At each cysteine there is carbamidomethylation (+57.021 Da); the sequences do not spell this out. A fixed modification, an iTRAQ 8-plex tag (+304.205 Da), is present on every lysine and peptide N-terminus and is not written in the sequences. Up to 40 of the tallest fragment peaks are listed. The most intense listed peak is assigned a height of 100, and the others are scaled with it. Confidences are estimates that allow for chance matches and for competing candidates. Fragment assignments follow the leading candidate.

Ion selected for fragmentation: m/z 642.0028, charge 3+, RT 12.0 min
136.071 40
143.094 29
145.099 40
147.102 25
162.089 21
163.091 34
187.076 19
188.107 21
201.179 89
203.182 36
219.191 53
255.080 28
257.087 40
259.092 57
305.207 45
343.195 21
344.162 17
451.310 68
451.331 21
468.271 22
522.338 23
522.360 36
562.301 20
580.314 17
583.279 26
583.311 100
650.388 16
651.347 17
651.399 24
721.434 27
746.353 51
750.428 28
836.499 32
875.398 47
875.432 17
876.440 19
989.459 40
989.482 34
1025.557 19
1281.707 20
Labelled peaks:
- y1 +K, 451.310
- y2 +A, 522.360
- y5 +AGA, 721.434
- b1 +Y, 468.271
- b2 +D, 583.311
- b3 +Y, 746.353
- b4 +E, 875.398
- b5 +N, 989.459
- intact tag, 305.207
Potential peptides:
#1 YDYENVDAGAAK: 99%
PTMs: only the fixed ones
Elemental formula: C71[13C]14H130N20[15N]2O28
Theoretical neutral mass: 1922.9835 Da
Bonds covered: 8 of 11
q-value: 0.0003
Protein's organism: Arachis hypogaea
Residues whose order the peaks leave open: V6-D7, A8-A10

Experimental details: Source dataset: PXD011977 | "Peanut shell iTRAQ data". The analysed material came from Arachis hypogaea. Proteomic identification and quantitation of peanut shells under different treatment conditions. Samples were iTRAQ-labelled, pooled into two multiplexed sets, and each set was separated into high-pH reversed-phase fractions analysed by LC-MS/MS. Sample details: run type: fraction series; material: shell; extract: high-pH reversed-phase peptide fraction; itraq channels: mixed treatment conditions. The sample was digested using trypsin. Data acquired on TripleTOF 5600.